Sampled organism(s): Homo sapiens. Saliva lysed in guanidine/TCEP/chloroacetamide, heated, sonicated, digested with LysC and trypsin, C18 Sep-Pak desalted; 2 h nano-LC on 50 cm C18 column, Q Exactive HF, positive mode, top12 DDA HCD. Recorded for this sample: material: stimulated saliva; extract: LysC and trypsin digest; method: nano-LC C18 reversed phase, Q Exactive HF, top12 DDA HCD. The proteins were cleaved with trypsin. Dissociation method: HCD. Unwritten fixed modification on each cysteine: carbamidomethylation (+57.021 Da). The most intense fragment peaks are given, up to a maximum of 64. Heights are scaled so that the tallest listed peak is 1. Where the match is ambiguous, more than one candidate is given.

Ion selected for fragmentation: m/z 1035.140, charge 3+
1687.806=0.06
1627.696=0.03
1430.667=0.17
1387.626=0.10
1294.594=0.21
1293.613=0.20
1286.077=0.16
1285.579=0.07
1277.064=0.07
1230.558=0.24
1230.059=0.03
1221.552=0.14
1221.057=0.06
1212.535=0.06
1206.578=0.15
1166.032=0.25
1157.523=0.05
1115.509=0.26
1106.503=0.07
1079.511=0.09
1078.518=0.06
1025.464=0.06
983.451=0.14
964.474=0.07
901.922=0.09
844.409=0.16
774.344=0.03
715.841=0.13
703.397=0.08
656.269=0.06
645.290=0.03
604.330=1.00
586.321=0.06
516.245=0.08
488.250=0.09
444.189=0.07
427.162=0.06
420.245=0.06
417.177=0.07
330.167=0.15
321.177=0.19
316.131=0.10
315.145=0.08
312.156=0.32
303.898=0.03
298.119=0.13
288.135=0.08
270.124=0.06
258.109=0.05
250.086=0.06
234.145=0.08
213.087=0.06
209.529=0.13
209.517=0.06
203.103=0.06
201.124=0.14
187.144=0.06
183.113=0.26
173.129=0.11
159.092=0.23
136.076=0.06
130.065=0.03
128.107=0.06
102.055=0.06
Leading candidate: VTEWQ(deam)QTYTYDSGIHSGANTCVPSVSSK
How sure: 0.85
Runners-up: VTEWQQ(deam)TYTYDSGIHSGANTCVPSVSSK 0.10
Localization is not certain.
Elemental formula: C133H199N35O49S | Bonds covered: 19 of 27 | Protein: Junction plakoglobin (JUP, P14923) | Taxon: Homo sapiens
What each peak is, taking the likeliest candidate:
102.055 E immonium
136.076 Y immonium
159.092 W immonium
173.129 a_2
183.113 b_2-H2O
201.124 b_2
234.145 y_2
258.109 Q(deam)Q internal
288.135 EW-CO internal
298.119 EW-H2O internal
312.156 b_3-H2O
316.131 EW internal
321.177 y_3
330.167 b_3
417.177 TEW internal
420.245 y_4
444.189 WQ(deam)Q internal
488.250 a_4
516.245 b_4
586.321 y_6-H2O
604.330 y_6
645.290 b_5
703.397 y_7
715.841 y_14^2
844.409 y_17^2
901.922 y_18^2
964.474 y_9
983.451 y_19^2
1025.464 y_20-NH3^2
1078.518 y_10
1106.503 y_21-H2O^2
1115.509 y_21^2
1157.523 y_22-NH3^2
1166.032 y_22^2
1206.578 y_12
1221.057 y_23-H2O^2
1221.552 y_23-NH3^2
1230.059 y_23^2
1285.579 y_24-H2O^2
1286.077 y_24-NH3^2
1293.613 y_13
1294.594 y_24^2
1387.626 y_25^2
1430.667 y_14
1687.806 y_17